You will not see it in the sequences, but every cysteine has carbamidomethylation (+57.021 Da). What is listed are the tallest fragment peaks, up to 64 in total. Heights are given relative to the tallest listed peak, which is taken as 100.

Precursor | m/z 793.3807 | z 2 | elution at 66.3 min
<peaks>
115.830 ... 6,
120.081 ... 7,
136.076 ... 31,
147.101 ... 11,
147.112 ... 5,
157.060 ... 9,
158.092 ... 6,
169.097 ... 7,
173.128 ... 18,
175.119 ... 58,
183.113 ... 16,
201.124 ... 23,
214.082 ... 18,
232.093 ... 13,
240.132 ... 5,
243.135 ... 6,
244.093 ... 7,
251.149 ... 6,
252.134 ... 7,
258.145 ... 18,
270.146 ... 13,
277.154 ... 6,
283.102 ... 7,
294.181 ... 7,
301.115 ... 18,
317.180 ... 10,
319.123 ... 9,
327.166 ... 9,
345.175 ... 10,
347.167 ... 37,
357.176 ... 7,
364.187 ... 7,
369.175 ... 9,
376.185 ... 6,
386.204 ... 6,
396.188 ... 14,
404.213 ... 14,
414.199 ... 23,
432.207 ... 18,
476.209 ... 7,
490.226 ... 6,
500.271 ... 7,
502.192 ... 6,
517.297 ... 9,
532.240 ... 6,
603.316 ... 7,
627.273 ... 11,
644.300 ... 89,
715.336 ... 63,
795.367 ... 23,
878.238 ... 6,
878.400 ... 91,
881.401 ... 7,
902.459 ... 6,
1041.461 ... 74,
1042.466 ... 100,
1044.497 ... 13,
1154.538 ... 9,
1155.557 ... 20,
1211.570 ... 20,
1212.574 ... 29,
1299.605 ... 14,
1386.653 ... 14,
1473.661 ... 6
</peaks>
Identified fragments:
y8 878.400
y6 644.300
y9 1041.461
y7 715.336
y1 175.119
y3 347.167
imm. Y 136.076
y11 iso1 1212.574
b2 201.124
b5-H2O 414.199
y11 1211.570
a2 173.128
b5 432.207
internal SSG-H2O 214.082
internal SGL 258.145
b2-H2O 183.113
a5 404.213
internal SSG 232.093
b3-H2O 270.146
y6-NH3 627.273
internal SSGL 345.175
internal APAE 369.175
internal SSSG 319.123
y10 1154.538
b4-H2O 357.176
internal AP 169.097
y4 476.209
y1-NH3 158.092
internal LY 277.154
internal APA 240.132
Match: LSSSGLYYAPAEGDR - secure
Formula: C69H104N18O25
Precursor mass error: +3.1 ppm
Intensity explained: 65%
Bonds covered: 10 of 14
Taxon: Chlamydomonas reinhardtii

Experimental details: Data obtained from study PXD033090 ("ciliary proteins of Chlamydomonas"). This one is from Chlamydomonas reinhardtii. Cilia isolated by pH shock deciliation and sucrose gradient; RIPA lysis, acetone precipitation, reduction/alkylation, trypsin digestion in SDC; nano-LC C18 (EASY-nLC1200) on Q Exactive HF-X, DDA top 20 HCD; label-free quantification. Experimental condition: strain: 21gr (CC-1690, mt+); genotype: wild type; material: cilia. The protease used was trypsin. The data were collected using HCD fragmentation.